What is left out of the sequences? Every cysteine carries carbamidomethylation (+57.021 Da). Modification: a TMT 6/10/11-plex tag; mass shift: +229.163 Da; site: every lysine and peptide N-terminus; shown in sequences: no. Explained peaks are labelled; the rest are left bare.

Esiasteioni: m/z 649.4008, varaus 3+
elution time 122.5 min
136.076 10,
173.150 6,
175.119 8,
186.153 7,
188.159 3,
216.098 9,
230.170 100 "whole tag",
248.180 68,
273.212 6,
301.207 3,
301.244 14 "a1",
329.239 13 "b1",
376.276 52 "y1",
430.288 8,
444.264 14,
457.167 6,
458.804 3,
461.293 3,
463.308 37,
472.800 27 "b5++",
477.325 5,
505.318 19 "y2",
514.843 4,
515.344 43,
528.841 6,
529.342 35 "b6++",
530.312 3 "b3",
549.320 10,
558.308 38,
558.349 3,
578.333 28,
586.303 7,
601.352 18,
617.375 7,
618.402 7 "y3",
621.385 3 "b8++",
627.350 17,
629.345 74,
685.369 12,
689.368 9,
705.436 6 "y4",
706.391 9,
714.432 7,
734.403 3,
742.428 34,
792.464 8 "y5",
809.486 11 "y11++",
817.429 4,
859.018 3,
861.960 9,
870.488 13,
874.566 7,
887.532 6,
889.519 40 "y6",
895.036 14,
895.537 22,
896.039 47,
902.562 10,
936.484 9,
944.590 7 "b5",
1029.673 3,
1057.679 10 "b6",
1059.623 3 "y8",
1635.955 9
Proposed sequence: VSNKGLPSSIEK - 99%
Mass error: -0.6 ppm | Cleavages seen: 10 of 11 | From protein: Immunoglobulin heavy constant gamma 4 (IGHG4, P01861) | Measured neutral mass: 1945.181 Da

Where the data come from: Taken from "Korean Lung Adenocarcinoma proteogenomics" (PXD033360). Organism of origin: Homo sapiens. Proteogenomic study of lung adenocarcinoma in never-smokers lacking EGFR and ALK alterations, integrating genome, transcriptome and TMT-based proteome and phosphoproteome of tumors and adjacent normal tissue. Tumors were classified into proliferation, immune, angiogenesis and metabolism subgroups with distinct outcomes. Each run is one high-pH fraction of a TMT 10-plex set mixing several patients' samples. The sample: material: lung tissue; clinical group: never-smoker lung adenocarcinoma without EGFR or ALK alteration; extract: tryptic peptides, high-pH reversed-phase fraction, global proteome; fraction: 18. Cleaved with trypsin. Acquisition: HCD on Q Exactive.